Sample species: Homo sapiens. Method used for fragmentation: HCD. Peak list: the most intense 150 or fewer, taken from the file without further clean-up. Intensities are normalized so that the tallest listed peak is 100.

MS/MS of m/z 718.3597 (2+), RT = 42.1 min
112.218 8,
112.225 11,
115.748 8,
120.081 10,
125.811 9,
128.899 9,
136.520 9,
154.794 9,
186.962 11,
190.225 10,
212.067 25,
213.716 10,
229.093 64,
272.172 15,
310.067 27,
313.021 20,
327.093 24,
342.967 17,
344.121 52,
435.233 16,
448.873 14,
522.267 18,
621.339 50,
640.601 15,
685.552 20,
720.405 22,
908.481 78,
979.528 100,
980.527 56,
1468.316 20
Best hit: NNDLASTVVSYPR
Estimated confidence: very strong
Modifications: none
Chemical formula: C61H98N18O22
Matched intensity: 69%
Protein match: 2-amino-3-carboxymuconate-6-semialdehyde decarboxylase (ACMSD, Q8TDX5)
Residues: 97-109
Species: Homo sapiens
Order not fixed by the main ion series: S6-T7, P12-R13
Ion assignments: 212.067 b_2-NH3+; 229.093 b_2+; 272.172 y_2+; 327.093 b_3-NH3+; 344.121 b_3+; 435.233 y_3+; 522.267 y_4+; 621.339 y_5+; 720.405 y_6+; 908.481 y_8+; 979.528 y_9+; 980.527 y_9+ isotope